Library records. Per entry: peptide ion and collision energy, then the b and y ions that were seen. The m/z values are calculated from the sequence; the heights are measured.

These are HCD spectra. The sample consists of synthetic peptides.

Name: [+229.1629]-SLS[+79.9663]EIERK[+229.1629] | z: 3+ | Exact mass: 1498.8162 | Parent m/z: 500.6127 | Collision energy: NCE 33
Peak        mz          norm. int.  Annotation
1           266.692     35          y2^2
2           317.202     9           b1
3           331.213     13          y3^2
4           376.276     46          y1
5           387.755     100         y4^2
6           430.286     8           b2
7           452.277     28          y5^2

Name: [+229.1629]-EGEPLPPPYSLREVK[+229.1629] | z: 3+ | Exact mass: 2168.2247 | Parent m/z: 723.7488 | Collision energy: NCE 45
Peak        mz          norm. int.  Annotation
1           359.213     30          b1
2           376.276     40          y1
3           416.234     29          b2
4           475.344     12          y2
5           545.277     100         b3
6           604.387     12          y3
7           610.864     6           y8^2
8           642.330     42          b4
9           659.390     21          y9^2
10          707.916     17          y10^2
11          755.414     41          b5
12          760.488     2           y4
13          873.572     3           y5
14          897.485     3           b14^2
15          1046.572    2           b8
16          1123.667    3           y7
17          1220.720    14          y8
18          1317.773    20          y9
19          1414.826    15          y10

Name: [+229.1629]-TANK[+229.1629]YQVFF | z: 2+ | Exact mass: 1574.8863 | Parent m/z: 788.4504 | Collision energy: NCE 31
Peak        mz          norm. int.  Annotation
1           313.155     5           y2
2           331.218     6           b1
3           402.255     5           b2
4           437.282     6           b4^2
5           516.298     3           b3
6           518.813     15          b5^2
7           582.843     100         b6^2
8           632.377     90          b7^2
9           703.345     1           y5
10          705.911     61          b8^2
11          873.556     3           b4
12          1036.619    5           b5
13          1060.603    3           y6
14          1164.678    6           b6
15          1174.646    4           y7
16          1245.683    9           y8
17          1263.746    4           b7

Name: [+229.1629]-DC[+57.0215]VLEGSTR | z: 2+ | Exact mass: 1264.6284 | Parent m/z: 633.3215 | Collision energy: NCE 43
Peak        mz          norm. int.  Annotation
1           175.119     100         y1
2           276.167     14          y2
3           345.197     55          b1
4           363.199     7           y3
5           420.220     83          y4
6           505.228     86          b2
7           549.263     13          y5
8           604.296     93          b3
9           662.347     20          y6
10          717.380     58          b4
11          761.415     9           y7
12          846.423     28          b5
13          903.444     19          b6
14          921.446     51          y8
15          990.476     5           b7
16          1091.524    9           b8

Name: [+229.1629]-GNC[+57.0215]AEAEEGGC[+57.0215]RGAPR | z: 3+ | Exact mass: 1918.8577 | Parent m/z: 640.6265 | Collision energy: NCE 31
Peak        mz          norm. int.  Annotation
1           175.119     20          y1
2           400.230     20          y4
3           415.706     100         y8^2
4           480.227     100         y9^2
5           580.267     80          y11^2
6           632.302     40          b4
7           760.825     40          b12^2
8           761.345     80          b5
9           824.854     40          b14^2
10          832.382     40          b6
11          961.425     40          b7
12          1090.467    40          b8

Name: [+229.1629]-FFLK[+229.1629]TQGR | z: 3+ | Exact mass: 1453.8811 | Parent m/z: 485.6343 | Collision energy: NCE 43
Peak        mz          norm. int.  Annotation
1           175.119     90          y1
2           232.140     29          y2
3           360.199     23          y3
4           377.239     100         b1
5           409.756     13          y5^2
6           461.247     37          y4
7           466.298     19          y6^2
8           497.828     96          b4^2
9           524.307     100         b2
10          539.832     56          y7^2
11          548.352     24          b5^2
12          612.381     16          b6^2
13          637.391     38          b3
14          640.892     29          b7^2
15          818.505     8           y5
16          931.589     5           y6
17          1078.657    7           y7

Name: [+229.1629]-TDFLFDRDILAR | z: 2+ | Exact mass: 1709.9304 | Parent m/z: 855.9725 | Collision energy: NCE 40
Peak        mz          norm. int.  Annotation
1           175.119     100         y1
2           246.156     6           y2
3           331.218     13          b1
4           372.230     13          y6^2
5           446.245     75          b2
6           472.324     83          y4
7           587.351     43          y5
8           593.313     38          b3
9           620.314     24          b8^2
10          633.354     28          y10^2
11          706.397     43          b4
12          733.398     13          b10^2
13          743.452     18          y6
14          853.466     20          b5
15          968.493     41          b6
16          1239.621    12          b8
17          1352.705    11          b9
18          1465.789    9           b10
19          1536.826    17          b11

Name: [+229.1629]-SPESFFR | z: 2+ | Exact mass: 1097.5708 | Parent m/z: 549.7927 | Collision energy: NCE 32
Peak        mz          norm. int.  Annotation
1           175.119     93          y1
2           317.202     83          b1
3           322.187     7           y2
4           391.695     4           y6^2
5           469.256     6           y3
6           543.298     63          b3
7           556.288     60          y4
8           630.330     65          b4
9           685.330     3           y5
10          777.398     100         b5
11          782.383     90          y6
12          924.466     42          b6

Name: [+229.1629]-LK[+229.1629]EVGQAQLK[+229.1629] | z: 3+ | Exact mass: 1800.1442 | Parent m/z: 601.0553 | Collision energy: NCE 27
Peak        mz          norm. int.  Annotation
1           464.815     100         b4^2
2           557.355     100         b6^2
3           592.874     100         b7^2
4           656.903     100         b8^2

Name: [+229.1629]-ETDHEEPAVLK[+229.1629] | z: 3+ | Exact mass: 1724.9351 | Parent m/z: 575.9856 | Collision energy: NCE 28
Peak        mz          norm. int.  Annotation
1           356.677     21          b4^2
2           376.276     26          y1
3           378.763     37          y5^2
4           421.198     47          b5^2
5           485.719     100         b6^2
6           489.360     47          y2
7           534.246     21          b7^2
8           569.764     32          b8^2
9           588.428     32          y3
10          619.299     11          b9^2
11          659.465     16          y4
12          712.346     11          b4
13          756.518     53          y5
14          841.389     5           b5
15          970.432     21          b6